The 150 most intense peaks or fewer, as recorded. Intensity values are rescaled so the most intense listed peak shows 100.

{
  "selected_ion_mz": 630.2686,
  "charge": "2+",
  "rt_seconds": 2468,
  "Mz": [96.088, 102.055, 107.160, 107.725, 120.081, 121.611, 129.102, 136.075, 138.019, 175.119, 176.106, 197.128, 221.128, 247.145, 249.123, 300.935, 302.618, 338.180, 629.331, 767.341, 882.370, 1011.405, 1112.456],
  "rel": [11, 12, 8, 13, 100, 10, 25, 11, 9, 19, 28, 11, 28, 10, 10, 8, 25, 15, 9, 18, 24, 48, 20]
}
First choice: FTEDNEWYR
Confidence: 99%
PTMs: none
Chemical formula: C57H74N14O19
Monoisotopic mass: 1258.5255 Da
Error: -2.2 ppm
Matched intensity: 65%
Bond coverage: 6 of 8
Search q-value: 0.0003
Source protein: Probable endonuclease LCL3 (ASPBRDRAFT_124683, A0A1L9ULF2)
Protein positions: 711-719
Precursor neutral mass: 1258.523 Da
Labelled peaks: {"175.119": "y1", "338.180": "y2", "767.341": "y5", "882.370": "y6", "1011.405": "y7", "1112.456": "y8", "249.123": "b2", "221.128": "a2", "102.055": "immonium E", "120.081": "immonium F", "136.075": "immonium Y"}

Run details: The sample derives from Aspergillus brasiliensis CBS 101740. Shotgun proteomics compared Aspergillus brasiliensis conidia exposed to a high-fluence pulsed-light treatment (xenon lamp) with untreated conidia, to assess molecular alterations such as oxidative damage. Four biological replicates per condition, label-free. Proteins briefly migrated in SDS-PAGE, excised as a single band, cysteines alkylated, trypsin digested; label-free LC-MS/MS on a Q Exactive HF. The sample: strain: CBS 101740; material: conidia; treatment: pulsed light; dose: 1.24 J/cm2. Enzymatic digestion was performed using trypsin. Mass spectrometer used: Q Exactive HF.